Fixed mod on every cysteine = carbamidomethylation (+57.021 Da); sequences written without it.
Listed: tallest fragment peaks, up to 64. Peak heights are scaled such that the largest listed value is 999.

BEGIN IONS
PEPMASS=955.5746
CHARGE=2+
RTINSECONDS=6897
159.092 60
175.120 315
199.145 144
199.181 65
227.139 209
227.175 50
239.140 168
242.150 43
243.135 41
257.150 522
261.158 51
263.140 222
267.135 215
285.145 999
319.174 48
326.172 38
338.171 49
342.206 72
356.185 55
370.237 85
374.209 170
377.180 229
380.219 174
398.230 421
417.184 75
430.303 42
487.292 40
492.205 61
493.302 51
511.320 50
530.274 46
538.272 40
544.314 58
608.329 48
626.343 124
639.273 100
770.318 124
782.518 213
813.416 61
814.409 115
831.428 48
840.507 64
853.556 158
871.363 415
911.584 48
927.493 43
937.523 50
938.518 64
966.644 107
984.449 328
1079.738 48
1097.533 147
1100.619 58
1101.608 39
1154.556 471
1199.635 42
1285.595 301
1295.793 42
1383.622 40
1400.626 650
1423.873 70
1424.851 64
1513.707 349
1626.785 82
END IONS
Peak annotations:
- 430.303: y4
- 782.518: y8
- 853.556: y9
- 966.644: y10
- 1079.738: y11
- 1295.793: y13
- 1423.873: y15
- 227.139: b2
- 374.209: b3
- 487.292: b4
- 544.314: b5
- 831.428: b8
- 813.416: b8-18
- 199.145: a2
Candidates, best first:
#1 [Acetyl]-ALFLGADTLLAPAALLGIK - 0.40
Precursor neutral mass: 1909.135 Da

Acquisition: Material from Bombyx mori was analysed. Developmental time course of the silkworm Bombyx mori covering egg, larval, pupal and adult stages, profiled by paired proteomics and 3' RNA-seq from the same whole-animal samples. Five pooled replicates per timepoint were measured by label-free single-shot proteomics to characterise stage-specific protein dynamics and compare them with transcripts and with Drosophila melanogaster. Recorded for this sample: material: whole animal; time: pupa, day 3 post-pupation; stage: pupa. The peptides result from digestion with trypsin. Mass spectrometer: Orbitrap Exploris 480. Fragmentation method: HCD.